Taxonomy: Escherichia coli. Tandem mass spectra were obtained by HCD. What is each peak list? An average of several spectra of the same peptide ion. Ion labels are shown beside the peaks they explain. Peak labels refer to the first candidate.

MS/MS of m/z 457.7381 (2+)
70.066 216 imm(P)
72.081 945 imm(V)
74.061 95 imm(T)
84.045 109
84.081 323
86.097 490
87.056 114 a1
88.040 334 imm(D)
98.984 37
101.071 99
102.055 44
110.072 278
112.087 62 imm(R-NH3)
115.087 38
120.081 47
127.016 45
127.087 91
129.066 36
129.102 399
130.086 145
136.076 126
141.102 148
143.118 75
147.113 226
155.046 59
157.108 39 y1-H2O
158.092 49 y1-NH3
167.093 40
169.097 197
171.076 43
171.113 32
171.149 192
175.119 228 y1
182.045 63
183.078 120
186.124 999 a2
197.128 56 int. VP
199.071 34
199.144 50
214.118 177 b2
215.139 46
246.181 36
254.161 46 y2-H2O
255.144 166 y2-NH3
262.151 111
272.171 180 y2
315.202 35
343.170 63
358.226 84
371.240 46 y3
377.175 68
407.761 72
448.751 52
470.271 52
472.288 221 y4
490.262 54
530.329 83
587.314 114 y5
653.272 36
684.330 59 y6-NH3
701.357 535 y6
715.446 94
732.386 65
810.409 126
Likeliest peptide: NVNDTVPR - near certain
Calculated monoisotopic mass: 913.4617 Da
Intensity explained: 50%
Order not fixed by the main ion series: N1-V2